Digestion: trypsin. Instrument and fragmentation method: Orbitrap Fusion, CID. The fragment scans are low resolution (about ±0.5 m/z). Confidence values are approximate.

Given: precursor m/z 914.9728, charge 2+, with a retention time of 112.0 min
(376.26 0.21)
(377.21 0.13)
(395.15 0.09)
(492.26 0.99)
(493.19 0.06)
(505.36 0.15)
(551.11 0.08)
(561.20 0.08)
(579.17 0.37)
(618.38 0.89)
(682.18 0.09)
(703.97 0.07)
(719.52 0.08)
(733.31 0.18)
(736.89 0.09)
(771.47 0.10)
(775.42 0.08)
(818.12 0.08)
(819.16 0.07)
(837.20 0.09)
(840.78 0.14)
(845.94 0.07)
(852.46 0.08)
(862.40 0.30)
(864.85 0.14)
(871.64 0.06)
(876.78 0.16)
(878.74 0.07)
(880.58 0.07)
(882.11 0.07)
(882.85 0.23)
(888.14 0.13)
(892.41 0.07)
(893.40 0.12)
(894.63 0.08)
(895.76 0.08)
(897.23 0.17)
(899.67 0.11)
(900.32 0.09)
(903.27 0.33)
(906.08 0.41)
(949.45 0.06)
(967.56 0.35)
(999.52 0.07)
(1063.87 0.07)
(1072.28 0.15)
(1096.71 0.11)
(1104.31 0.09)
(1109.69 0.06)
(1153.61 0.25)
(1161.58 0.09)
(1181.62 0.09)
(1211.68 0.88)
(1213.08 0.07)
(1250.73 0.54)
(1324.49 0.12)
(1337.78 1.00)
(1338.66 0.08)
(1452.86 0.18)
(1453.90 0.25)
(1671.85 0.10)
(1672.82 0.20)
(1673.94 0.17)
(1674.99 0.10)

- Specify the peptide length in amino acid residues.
  12 amino acid residues.

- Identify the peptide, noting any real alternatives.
  (tmt)-FDSPGESFDIEK(tmt) (99%)

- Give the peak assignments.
  y1+ = 376.26 | b2+ = 492.26 | b2+ isotope = 493.19 | y2+ = 505.36 | b3-H2O+ = 561.20 | b3+ = 579.17 | y3+ = 618.38 | b5+ or y4+ = 733.31 | b6+ = 862.40 | y5+ = 880.58 | prec-H2O++ = 906.08 | y6+ = 967.56 | y7+ or b8+ = 1096.71 | y8+ = 1153.61 | b9+ = 1211.68 | y9+ = 1250.73 | b10+ = 1324.49 | y10+ = 1337.78 | y10+ isotope = 1338.66 | y11+ = 1452.86 | b11+ = 1453.90

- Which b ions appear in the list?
  b2, b3, b6, b9, b10 and b11.